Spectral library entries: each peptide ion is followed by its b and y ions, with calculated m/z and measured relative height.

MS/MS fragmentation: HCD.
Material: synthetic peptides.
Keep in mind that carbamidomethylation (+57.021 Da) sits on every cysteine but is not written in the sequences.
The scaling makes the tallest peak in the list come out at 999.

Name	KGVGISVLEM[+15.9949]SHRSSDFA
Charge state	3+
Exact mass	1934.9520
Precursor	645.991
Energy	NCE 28
| m/z | intensidade | atribuição |
| :-: | :-: | :-: |
| 186.124 | 222 | b(2) |
| 237.123 | 444 | y(2) |
| 285.192 | 222 | b(3) |
| 410.191 | 111 | y(7)^2+ |
| 455.298 | 222 | b(5) |
| 527.225 | 222 | y(9)^2+ |
| 542.330 | 111 | b(6) |
| 648.288 | 222 | y(11)^2+ |
| 682.315 | 333 | y(6) |
| 705.880 | 222 | b(13)^2+ |
| 741.338 | 222 | y(13)^2+ |
| 754.482 | 222 | b(8) |
| 819.374 | 222 | y(7) |
| 826.391 | 444 | y(15)^2+ |
| 850.425 | 999 | b(16)^2+ |
| 875.925 | 333 | y(16)^2+ |
| 883.525 | 222 | b(9) |
| 904.436 | 777 | y(17)^2+ |
| 906.406 | 333 | y(8) |
| 923.959 | 222 | b(17)^2+ |
| 1053.442 | 111 | y(9) |
$$$$

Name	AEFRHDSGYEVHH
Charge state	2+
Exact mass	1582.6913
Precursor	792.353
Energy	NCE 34
| m/z | intensidade | atribuição |
| :-: | :-: | :-: |
| 156.077 | 999 | y(1) |
| 293.136 | 150 | y(2) |
| 392.204 | 50 | y(3) |
| 450.702 | 50 | b(8)^2+ |
| 504.257 | 90 | b(4) |
| 532.233 | 60 | b(9)^2+ |
| 596.755 | 350 | b(10)^2+ |
| 646.289 | 80 | b(11)^2+ |
| 692.313 | 80 | y(11)^2+ |
| 714.818 | 90 | b(12)^2+ |
| 756.342 | 190 | b(6) |
| 828.363 | 40 | y(7) |
| 900.396 | 40 | b(8) |
| 1063.459 | 50 | b(9) |
| 1080.449 | 40 | y(9) |
| 1192.502 | 569 | b(10) |
| 1291.570 | 310 | b(11) |
| 1428.629 | 200 | b(12) |
$$$$

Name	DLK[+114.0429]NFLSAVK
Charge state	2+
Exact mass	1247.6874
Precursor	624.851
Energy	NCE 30
| m/z | intensidade | atribuição |
| :-: | :-: | :-: |
| 147.113 | 390 | y(1) |
| 229.118 | 120 | b(2) |
| 246.181 | 110 | y(2) |
| 317.218 | 140 | y(3) |
| 404.250 | 360 | y(4) |
| 471.256 | 410 | b(3) |
| 510.795 | 609 | y(8)^2+ |
| 517.334 | 160 | y(5) |
| 567.338 | 250 | y(9)^2+ |
| 585.299 | 60 | b(4) |
| 664.403 | 290 | y(6) |
| 778.446 | 999 | y(7) |
| 1020.584 | 410 | y(8) |
$$$$

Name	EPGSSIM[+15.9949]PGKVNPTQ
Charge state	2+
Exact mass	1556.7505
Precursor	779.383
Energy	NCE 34
| m/z | intensidade | atribuição |
| :-: | :-: | :-: |
| 147.076 | 500 | y(1) |
| 227.103 | 30 | b(2) |
| 248.124 | 380 | y(2) |
| 284.124 | 20 | b(3) |
| 345.177 | 909 | y(3) |
| 371.156 | 20 | b(4) |
| 420.732 | 10 | y(8)^2+ |
| 458.188 | 40 | b(5) |
| 459.220 | 300 | y(4) |
| 494.250 | 40 | y(9)^2+ |
| 558.288 | 20 | y(5) |
| 571.272 | 60 | b(6) |
| 686.383 | 60 | y(6) |
| 706.348 | 10 | b(14)^2+ |
| 714.861 | 30 | y(14)^2+ |
| 718.308 | 70 | b(7) |
| 743.405 | 100 | y(7) |
| 840.457 | 999 | y(8) |
| 987.493 | 210 | y(9) |
| 1099.545 | 20 | b(11) |
| 1100.577 | 50 | y(10) |
| 1187.609 | 40 | y(11) |
| 1213.588 | 40 | b(12) |
| 1331.662 | 30 | y(13) |
$$$$

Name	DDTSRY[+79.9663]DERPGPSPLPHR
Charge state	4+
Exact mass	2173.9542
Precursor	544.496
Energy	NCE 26
| m/z | intensidade | atribuição |
| :-: | :-: | :-: |
| 175.119 | 40 | y(1) |
| 205.119 | 160 | y(3)^2+ |
| 231.061 | 30 | b(2) |
| 310.187 | 50 | y(5)^2+ |
| 312.178 | 40 | y(2) |
| 409.231 | 999 | y(3) |
| 414.895 | 50 | y(11)^3+ |
| 519.539 | 80 | b(13)^3+ |
| 522.315 | 50 | y(4) |
| 551.890 | 30 | b(14)^3+ |
| 589.584 | 10 | b(15)^3+ |
| 609.725 | 30 | b(9)^2+ |
| 615.292 | 30 | y(15)^3+ |
| 619.367 | 80 | y(5) |
| 648.974 | 120 | y(16)^3+ |
| 686.762 | 140 | b(11)^2+ |
| 706.399 | 10 | y(6) |
| 778.804 | 949 | b(13)^2+ |
| 883.873 | 150 | b(15)^2+ |
| 933.299 | 60 | b(7) |
$$$$

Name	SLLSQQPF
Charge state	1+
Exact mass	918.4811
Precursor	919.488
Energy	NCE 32
| m/z | intensidade | atribuição |
| :-: | :-: | :-: |
| 166.086 | 400 | y(1) |
| 201.123 | 999 | b(2) |
| 263.139 | 789 | y(2) |
| 314.207 | 629 | b(3) |
| 391.198 | 110 | y(3) |
| 401.239 | 320 | b(4) |
| 529.298 | 270 | b(5) |
| 657.357 | 460 | b(6) |
$$$$

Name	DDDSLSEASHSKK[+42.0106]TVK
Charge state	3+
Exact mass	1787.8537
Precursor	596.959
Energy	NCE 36
| m/z | intensidade | atribuição |
| :-: | :-: | :-: |
| 147.113 | 220 | y(1) |
| 231.061 | 629 | b(2) |
| 246.181 | 90 | y(2) |
| 346.088 | 210 | b(3) |
| 347.229 | 100 | y(3) |
| 433.120 | 130 | b(4) |
| 435.264 | 110 | y(7)^2+ |
| 478.780 | 120 | y(8)^2+ |
| 514.298 | 260 | y(9)^2+ |
| 517.334 | 130 | y(4) |
| 578.820 | 170 | y(10)^2+ |
| 622.336 | 999 | y(11)^2+ |
| 645.429 | 110 | y(5) |
| 678.878 | 390 | y(12)^2+ |
| 722.394 | 290 | y(13)^2+ |
| 732.461 | 300 | y(6) |
| 779.907 | 330 | y(14)^2+ |
| 837.421 | 40 | y(15)^2+ |
| 869.520 | 190 | y(7) |
| 956.552 | 210 | y(8) |
| 1027.589 | 140 | y(9) |
| 1156.632 | 80 | y(10) |
| 1243.664 | 90 | y(11) |
$$$$

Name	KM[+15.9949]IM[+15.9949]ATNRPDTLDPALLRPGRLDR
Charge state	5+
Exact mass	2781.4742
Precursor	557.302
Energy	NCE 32
| m/z | intensidade | atribuição |
| :-: | :-: | :-: |
| 175.119 | 130 | y(1) |
| 195.114 | 20 | b(3)^2+ |
| 276.138 | 30 | b(2) |
| 421.926 | 999 | y(11)^3+ |
| 460.269 | 10 | y(12)^3+ |
| 595.786 | 20 | b(10)^2+ |
| 602.339 | 30 | y(16)^3+ |
| 632.386 | 60 | y(11)^2+ |
| 646.310 | 20 | b(11)^2+ |
| 692.387 | 10 | y(18)^3+ |
| 749.749 | 30 | y(20)^3+ |
| 760.366 | 60 | b(13)^2+ |
| 798.761 | 20 | y(21)^3+ |
$$$$